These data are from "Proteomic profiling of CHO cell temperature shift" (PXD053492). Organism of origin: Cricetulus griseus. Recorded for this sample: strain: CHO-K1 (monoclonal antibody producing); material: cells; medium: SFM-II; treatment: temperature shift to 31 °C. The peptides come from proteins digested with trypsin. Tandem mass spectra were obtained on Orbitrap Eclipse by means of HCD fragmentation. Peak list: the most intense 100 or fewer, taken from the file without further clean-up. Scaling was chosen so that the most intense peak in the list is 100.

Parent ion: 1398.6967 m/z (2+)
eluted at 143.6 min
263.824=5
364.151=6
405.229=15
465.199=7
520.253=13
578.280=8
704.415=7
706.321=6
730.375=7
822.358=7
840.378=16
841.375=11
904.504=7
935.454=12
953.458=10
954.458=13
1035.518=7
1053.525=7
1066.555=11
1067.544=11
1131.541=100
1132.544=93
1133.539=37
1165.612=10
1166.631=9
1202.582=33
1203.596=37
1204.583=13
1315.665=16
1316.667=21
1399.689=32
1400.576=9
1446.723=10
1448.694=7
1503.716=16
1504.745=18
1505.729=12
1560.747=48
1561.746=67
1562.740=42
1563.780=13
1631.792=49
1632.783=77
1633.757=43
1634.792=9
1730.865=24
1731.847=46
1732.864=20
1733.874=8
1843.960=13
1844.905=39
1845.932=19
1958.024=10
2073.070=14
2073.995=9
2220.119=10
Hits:
- YAETLFDILVAGGMLAPGGTLADDVMR (99%)
Modified residues: none; Molecular formula: C124H198N30O39S2; Theoretical neutral mass: 2795.3874 Da; Share of listed intensity explained: 68%; Residues whose order the peaks leave open: Y1-E3, F6-D7, P17-L21, A22-D23, V25-R27
Peaks accounted for: 405.229 [y3], 520.253 [y4], 706.321 [y6], 1131.541 [y11], 1202.582 [y12], 1315.665 [y13], 1446.723 [y14], 1503.716 [y15], 1560.747 [y16], 1631.792 [y17], 1730.865 [y18], 1843.960 [y19], 364.151 [b3], 465.199 [b4], 578.280 [b5], 840.378 [b7], 953.458 [b8], 1066.555 [b9], 1165.612 [b10], 822.358 [b7-H2O], 935.454 [b8-H2O], 2073.070 [b21-H2O], 841.375 [b7 13C], 1132.544 [y11 13C], 1133.539 [y11 13C2], 1203.596 [y12 13C], 1316.667 [y13 13C], 1561.746 [y16 13C], 1562.740 [y16 13C2], 1632.783 [y17 13C]